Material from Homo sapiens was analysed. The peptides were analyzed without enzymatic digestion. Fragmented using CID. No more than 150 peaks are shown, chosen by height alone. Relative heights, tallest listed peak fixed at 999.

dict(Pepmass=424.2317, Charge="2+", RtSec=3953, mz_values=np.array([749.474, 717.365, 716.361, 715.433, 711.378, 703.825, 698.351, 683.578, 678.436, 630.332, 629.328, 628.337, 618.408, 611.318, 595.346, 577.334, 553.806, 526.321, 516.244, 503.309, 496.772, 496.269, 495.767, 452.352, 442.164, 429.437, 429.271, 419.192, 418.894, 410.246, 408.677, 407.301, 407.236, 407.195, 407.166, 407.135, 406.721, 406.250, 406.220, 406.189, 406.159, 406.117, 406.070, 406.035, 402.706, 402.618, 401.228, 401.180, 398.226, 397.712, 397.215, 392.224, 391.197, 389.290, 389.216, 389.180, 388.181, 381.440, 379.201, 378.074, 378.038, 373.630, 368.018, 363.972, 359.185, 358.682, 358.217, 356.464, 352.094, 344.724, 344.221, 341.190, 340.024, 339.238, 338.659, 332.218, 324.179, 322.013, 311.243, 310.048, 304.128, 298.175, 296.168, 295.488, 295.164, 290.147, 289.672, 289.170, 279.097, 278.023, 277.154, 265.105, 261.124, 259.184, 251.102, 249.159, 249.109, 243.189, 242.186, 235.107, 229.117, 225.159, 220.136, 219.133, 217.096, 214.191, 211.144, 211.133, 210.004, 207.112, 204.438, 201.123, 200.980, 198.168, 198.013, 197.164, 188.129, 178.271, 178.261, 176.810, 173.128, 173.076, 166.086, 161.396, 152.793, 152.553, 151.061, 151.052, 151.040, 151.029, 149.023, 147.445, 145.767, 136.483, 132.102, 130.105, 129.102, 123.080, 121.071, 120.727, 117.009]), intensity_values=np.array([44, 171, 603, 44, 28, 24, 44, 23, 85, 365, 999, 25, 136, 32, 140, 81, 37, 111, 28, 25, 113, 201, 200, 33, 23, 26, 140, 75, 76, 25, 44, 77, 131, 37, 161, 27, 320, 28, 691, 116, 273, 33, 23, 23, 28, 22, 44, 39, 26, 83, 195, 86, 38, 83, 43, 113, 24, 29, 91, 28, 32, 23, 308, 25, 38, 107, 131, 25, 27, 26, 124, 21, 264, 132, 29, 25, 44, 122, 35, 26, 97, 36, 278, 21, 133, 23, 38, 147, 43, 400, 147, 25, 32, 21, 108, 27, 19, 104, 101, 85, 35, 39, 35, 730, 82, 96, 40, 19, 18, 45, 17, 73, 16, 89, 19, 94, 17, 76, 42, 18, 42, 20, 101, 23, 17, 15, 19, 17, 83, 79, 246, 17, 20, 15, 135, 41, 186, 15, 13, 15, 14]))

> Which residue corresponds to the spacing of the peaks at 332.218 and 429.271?
A difference of 97.053 is observed; it matches proline (P), residue mass 97.053.

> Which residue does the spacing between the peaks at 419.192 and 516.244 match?
It works out to 97.052, which fits proline (P) (residue mass 97.053).

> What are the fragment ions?
y1 (132.102) | y2 (219.133) | y3 (332.218) | y4 (429.271) | y5 (526.321) | b2 (235.107) | b4 (419.192) | b5 (516.244) | b6 (629.328) | b7 (716.361) | y2-H2O (201.123) | y6-H2O (595.346) | b2-H2O (217.096) | b3-H2O (304.128) | b4-H2O (401.180) | b6-H2O (611.318) | b7-H2O (698.351) | a2 (207.112) | a4 (391.197) | internal-PLS (298.175) | y2+i (220.136) | b6+i (630.332) | b7+i (717.365)

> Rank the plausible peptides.
FSSPPLSL, probability 98%

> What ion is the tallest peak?
The ion observed at m/z 629.328 is b6. It represents the first 6 residues (FSSPPL), charge 1+.